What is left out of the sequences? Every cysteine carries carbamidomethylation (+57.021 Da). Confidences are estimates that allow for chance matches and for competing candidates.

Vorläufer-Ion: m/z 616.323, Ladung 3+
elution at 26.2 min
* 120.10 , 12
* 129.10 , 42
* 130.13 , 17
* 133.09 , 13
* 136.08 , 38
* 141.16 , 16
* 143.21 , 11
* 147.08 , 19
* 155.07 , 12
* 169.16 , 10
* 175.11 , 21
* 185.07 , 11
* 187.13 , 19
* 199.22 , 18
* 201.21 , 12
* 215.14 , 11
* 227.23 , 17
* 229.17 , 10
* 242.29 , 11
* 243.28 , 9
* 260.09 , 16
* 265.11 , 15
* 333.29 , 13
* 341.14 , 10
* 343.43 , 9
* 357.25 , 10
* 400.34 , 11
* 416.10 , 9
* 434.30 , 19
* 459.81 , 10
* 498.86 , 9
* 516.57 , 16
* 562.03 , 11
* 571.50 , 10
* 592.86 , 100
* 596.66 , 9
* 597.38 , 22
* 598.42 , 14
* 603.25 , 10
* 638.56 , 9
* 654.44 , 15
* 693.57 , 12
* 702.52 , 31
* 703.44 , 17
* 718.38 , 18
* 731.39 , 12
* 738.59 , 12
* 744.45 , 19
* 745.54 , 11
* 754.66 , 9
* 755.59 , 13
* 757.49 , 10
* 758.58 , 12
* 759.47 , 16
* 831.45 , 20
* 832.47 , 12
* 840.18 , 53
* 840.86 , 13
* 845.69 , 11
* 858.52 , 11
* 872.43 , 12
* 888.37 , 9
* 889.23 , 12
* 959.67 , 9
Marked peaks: 147.08 y1 | 260.09 y2 | 718.38 y6 | 831.45 y7 | 959.67 y8 | 562.03 y9++ | 840.18 y14++ | 592.86 y15+++ | 169.16 b2 | 129.10 y1-H2O | 141.16 a2 | 888.37 b8 or y15++ | 136.08 imm Y | 832.47 y7 M+1
Sequence: APGLEQEYKIENSQLK, probability 99%
PTMs: none
Monoisotopic mass: 1845.9472 Da
Matched intensity: 36%
Protein: Glucose-6-phosphate 1-dehydrogenase (zwf, P57405)
Stretches of unproven order: G3-E7, E11-Q14

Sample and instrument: The sample analysed here came from Buchnera aphidicola str. APS (Acyrthosiphon pisum). Sample conditions: strain: APS (symbiont of Acyrthosiphon pisum); material: Buchnera cells isolated from pea aphids; host: Acyrthosiphon pisum line LSR1, 4th instar. Peptides were generated by digestion with trypsin. The instrument used was Orbitrap Fusion. Fragment masses are of low resolution, good to about 0.5 m/z.